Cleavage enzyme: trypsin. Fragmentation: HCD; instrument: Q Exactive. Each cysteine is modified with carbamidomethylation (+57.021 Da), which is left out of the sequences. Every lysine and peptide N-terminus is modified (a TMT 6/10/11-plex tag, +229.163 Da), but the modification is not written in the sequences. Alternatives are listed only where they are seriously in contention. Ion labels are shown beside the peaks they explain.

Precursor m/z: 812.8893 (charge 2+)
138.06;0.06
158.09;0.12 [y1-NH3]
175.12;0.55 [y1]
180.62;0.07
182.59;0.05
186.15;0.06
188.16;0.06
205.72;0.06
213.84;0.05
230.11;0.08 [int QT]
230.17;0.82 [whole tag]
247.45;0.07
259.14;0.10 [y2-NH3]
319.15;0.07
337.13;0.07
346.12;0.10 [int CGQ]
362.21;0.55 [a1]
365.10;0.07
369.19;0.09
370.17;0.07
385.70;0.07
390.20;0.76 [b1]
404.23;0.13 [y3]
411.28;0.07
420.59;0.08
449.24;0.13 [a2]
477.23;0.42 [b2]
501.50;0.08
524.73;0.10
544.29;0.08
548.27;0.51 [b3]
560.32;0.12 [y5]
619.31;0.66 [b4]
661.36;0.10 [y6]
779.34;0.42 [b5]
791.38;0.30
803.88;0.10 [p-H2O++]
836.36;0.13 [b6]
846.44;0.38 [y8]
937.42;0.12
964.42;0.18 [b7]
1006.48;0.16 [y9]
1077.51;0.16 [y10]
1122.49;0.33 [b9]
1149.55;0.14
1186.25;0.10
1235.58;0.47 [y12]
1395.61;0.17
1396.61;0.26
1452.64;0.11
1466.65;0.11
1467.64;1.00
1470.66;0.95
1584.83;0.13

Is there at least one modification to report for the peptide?
No reportable modification.

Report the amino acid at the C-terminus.
Arginine, i.e. R.

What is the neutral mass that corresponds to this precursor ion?
By the relation M = (m/z − 1.00728) × 2, M is 1623.764 Da.

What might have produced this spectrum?
CSAACGQTGVQTR 99%